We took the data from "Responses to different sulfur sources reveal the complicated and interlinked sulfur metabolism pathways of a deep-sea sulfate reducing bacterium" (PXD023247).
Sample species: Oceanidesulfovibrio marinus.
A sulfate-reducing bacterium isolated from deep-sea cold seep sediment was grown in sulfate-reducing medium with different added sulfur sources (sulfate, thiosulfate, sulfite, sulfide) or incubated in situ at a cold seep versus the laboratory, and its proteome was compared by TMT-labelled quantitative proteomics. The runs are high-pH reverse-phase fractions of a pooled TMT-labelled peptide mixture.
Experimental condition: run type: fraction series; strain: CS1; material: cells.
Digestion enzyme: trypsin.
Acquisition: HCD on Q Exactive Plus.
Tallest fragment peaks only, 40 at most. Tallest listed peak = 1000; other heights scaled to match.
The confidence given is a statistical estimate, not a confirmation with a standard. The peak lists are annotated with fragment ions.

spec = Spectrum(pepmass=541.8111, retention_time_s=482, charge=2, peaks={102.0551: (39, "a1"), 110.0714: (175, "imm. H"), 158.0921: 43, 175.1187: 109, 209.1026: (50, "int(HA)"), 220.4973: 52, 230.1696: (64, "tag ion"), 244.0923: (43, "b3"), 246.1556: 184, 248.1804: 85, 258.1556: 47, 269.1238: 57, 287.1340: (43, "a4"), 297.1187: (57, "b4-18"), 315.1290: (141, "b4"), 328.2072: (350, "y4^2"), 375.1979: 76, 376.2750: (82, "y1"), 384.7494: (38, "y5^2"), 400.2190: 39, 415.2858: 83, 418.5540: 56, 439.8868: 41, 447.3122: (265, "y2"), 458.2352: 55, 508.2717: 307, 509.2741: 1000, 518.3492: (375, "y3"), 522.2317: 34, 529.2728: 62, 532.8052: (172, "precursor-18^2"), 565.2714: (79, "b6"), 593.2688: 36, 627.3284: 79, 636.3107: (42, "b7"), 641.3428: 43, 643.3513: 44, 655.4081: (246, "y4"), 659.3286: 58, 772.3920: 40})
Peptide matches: {"EGGAIHAAK[+229.1629]": 0.99}
Mods: a TMT 6/10/11-plex tag on K9; Molecular formula: C44[13C]4H80N13[15N]O14; Theoretical neutral mass: 1081.6083 Da; Precursor mass error: -0.6 ppm; Share of listed intensity explained: 46%; Bonds covered: 6 of 8; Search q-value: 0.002; Protein: Probable cytosol aminopeptidase (pepA, A0ABX6NJZ2); Residues: 471-479; Species: Oceanidesulfovibrio marinus; Measured neutral mass: 1081.608 Da; Order not fixed by the main ion series: E1-G3